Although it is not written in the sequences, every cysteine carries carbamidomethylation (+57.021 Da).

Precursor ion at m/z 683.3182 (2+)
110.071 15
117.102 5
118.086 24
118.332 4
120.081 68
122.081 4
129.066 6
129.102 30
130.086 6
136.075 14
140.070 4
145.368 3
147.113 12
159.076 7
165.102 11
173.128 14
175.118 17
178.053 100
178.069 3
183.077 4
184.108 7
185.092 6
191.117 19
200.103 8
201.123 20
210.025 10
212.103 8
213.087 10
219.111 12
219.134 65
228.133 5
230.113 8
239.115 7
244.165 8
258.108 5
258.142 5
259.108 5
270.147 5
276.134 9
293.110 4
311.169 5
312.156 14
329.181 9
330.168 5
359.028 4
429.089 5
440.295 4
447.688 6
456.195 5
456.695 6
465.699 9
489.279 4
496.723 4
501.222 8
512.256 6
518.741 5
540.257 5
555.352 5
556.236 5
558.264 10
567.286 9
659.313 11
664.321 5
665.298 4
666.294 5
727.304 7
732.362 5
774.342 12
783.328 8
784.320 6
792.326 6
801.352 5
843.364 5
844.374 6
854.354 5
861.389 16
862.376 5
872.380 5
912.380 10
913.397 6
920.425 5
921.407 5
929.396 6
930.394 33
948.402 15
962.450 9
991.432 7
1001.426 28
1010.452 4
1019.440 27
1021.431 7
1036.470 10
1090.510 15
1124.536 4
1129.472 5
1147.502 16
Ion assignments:
| m/z | ion |
|---|---|
| 110.071 | imm H |
| 118.086 | y1 |
| 120.081 | imm F |
| 159.076 | internal SA |
| 191.117 | a2 |
| 200.103 | internal AQ |
| 201.123 | y2-H2O |
| 212.103 | internal QT-H2O |
| 219.111 | b2 |
| 219.134 | y2 |
| 230.113 | internal QT |
| 239.115 | internal TH |
| 329.181 | y3-H2O |
| 330.168 | y3-NH3 |
| 465.699 | b9-H2O(2+) |
| 501.222 | b10-H2O(2+) |
| 540.257 | b5-H2O |
| 558.264 | b5 |
| 659.313 | b6 |
| 774.342 | b7 |
| 843.364 | b8-H2O |
| 930.394 | b9-H2O |
| 948.402 | b9 |
| 1001.426 | b10-H2O |
| 1019.440 | b10 |
| 1147.502 | b11 |
Peptide: FATTHTDSSAQTV (prob. 99%)
Modifications: none; Elemental formula: C57H88N16O23; Precursor mass error: +0.7 ppm; Bonds covered: 8 of 12; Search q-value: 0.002; Measured neutral mass: 1364.622 Da; Residues whose order the peaks leave open: F1-A2, T3-H5

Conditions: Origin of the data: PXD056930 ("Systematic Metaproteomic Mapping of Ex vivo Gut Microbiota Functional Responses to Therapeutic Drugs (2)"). Conditions of this sample: organism: human gut metagenome; material: feces (ex vivo cultured gut microbiota). The protein sample was treated with trypsin for digestion. The measurements used Orbitrap Exploris 480 as the mass spectrometer and HCD for fragmentation.